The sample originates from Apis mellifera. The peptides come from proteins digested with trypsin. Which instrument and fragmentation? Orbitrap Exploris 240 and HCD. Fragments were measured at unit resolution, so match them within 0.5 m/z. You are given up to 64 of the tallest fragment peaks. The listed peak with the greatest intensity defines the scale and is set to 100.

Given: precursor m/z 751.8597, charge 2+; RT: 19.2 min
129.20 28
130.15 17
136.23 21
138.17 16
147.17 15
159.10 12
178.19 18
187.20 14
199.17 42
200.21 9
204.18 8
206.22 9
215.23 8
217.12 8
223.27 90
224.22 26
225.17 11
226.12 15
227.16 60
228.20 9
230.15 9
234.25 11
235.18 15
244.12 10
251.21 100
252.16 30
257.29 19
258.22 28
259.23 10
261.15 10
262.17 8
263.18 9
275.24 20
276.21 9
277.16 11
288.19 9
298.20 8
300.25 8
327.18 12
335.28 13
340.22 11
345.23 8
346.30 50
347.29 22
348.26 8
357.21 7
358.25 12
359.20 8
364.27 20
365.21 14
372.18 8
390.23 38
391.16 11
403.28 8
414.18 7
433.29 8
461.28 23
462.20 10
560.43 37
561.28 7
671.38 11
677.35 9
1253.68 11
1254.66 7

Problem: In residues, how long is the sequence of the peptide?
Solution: A total of 13 residues.

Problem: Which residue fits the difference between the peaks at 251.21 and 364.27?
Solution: The gap equals 113.06 and corresponds to leucine or isoleucine (L/I), which has a residue mass of 113.08.

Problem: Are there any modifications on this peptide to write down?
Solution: Modifications to report: none.

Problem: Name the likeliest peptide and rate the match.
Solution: HLIFEADTDADQK
ID confidence: 99%
Also possible: none close

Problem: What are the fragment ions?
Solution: {"y1": 147.17, "a2": 223.27, "b2": 251.21, "y2-H2O": 257.29, "y2-NH3": 258.22, "y2": 275.24, "b3-H2O": 346.30, "b3": 364.27, "y3-H2O": 372.18, "y3": 390.23, "y3 isotope": 391.16, "y4": 461.28, "y6": 677.35}